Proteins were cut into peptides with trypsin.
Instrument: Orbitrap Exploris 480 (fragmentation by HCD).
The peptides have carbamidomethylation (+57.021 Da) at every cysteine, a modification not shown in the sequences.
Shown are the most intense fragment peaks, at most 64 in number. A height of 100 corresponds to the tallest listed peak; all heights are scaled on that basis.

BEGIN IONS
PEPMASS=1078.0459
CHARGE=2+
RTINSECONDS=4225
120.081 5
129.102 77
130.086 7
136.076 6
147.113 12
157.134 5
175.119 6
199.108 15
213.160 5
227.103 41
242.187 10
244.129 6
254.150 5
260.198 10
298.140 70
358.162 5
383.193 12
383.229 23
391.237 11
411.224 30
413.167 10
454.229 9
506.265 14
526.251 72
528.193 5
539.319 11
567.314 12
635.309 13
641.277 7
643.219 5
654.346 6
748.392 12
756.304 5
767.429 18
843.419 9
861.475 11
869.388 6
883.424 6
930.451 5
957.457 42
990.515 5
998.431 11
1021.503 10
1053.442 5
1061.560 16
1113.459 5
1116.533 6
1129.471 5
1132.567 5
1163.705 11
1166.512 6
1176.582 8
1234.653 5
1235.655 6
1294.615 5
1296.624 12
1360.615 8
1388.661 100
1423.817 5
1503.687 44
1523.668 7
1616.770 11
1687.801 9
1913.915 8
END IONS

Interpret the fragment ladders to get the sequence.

A precursor at m/z 1078.0459 with charge 2+ means a neutral mass of 2154.077 Da.

y series, C-terminal end first, starting from the mass of water plus a proton (19.018):
y1 147.113: +128.095 = K
y2 260.198: +113.085 = L/I
y3 391.237: +131.039 = M
y4 506.265: +115.028 = D
y5 635.309: +129.044 = E
y6 748.392: +113.083 = L/I
y7 861.475: +113.083 = L/I
y8 990.515: +129.040 = E
y9 1061.560: +71.045 = A
y10 1176.582: +115.022 = D
y12 1388.661: +212.079 = a gap that could be D + P
y13 1503.687: +115.026 = D
y14 1616.770: +113.083 = L/I
y15 1687.801: +71.031 = A
y17 1913.915: +226.114 = a gap that could be E + P
Step from the final y ion to the whole peptide (MH+): 241.17 = a gap that could be K + L/I

For the b series, read from the N-terminus and start from a proton (1.007):
b2 242.187: +241.180 = a gap that could be K + L/I
b(n) 539.319: +297.132 = an unread stretch
b(n) 767.429: +228.110 = a gap that could be D + L/I, or E + V, or M + P
b(n) 1294.615: +527.186 = an unread stretch

Result: <gap 241.180><gap 226.114>ALD<gap 212.079>DAELLEDMLK, incomplete where a mass is shown. Each L may be isoleucine.

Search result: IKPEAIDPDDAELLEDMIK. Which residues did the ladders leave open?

241.180 = IK (calculated 241.179)
226.114 = PE (calculated 226.095)
212.079 = PD (calculated 212.080)
Total: 2154.077 Da calculated, 2154.077 Da from the precursor.

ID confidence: 0.99
Fragment matches: y1 147.113; y2 260.198; y3 391.237; y4 506.265; y5 635.309; y6 748.392; y7 861.475; y8 990.515; y9 1061.560; y10 1176.582; y12 1388.661; y13 1503.687; y14 1616.770; y15 1687.801; y17 1913.915; y17²⁺ 957.457; y18²⁺ 1021.503; b2 242.187; b5 539.319; b7 767.429; b12 1294.615; y1-H2O 129.102; y1-NH3 130.086; int(PE-CO) 199.108; int(PE) 227.103; int(PEA) 298.140; int(LED) 358.162; int(PEAI) 411.224; int(PEAID) 526.251; int(PDDAE) 528.193; int(PDDAEL) 641.277